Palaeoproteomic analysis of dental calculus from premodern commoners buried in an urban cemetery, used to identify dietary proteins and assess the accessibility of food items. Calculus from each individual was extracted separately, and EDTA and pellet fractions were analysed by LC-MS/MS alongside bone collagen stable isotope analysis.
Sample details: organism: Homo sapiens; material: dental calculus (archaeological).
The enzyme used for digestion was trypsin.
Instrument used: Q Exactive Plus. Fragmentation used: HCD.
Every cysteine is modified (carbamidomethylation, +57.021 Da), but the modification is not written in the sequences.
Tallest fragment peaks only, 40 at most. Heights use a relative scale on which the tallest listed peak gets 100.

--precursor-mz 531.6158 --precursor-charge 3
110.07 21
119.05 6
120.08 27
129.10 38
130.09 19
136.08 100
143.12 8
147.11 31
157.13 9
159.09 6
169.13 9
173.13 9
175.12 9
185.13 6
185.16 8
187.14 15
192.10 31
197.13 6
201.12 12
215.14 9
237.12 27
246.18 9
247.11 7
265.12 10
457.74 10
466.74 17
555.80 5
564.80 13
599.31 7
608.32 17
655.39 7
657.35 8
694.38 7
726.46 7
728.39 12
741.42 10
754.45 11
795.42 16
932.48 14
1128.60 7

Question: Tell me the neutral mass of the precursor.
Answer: From (m/z − 1.00728) × 3 we get 1591.826 Da.

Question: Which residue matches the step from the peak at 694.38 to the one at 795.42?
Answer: Gap: 101.04 | Match: threonine (T) | Residue mass: 101.05

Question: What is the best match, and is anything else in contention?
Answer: YTISPVHTVEGYVK, very strong, 99%

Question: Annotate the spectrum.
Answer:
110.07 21 H immonium
119.05 6 ?
120.08 27 ?
129.10 38 y1-H2O
130.09 19 y1-NH3
136.08 100 Y immonium
143.12 8 ?
147.11 31 y1
157.13 9 ?
159.09 6 ?
169.13 9 PV-CO internal
173.13 9 IS-CO internal
175.12 9 ?
185.13 6 ?
185.16 8 ?
187.14 15 TI-CO internal
192.10 31 ?
197.13 6 PV internal
201.12 12 IS internal
215.14 9 TI internal
237.12 27 a2
246.18 9 y2
247.11 7 b2-H2O
265.12 10 b2
457.74 10 y8-H2O(2+)
466.74 17 y8(2+)
555.80 5 y10-H2O(2+)
564.80 13 y10(2+)
599.31 7 y11-H2O(2+)
608.32 17 y11(2+)
655.39 7 ?
657.35 8 ?
694.38 7 y6
726.46 7 ?
728.39 12 ?
741.42 10 ?
754.45 11 ?
795.42 16 y7
932.48 14 y8
1128.60 7 y10

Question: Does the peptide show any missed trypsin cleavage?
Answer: None were missed.

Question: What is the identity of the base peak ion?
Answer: m/z 136.08 is labelled Y immonium, which refers to the immonium ion of tyrosine.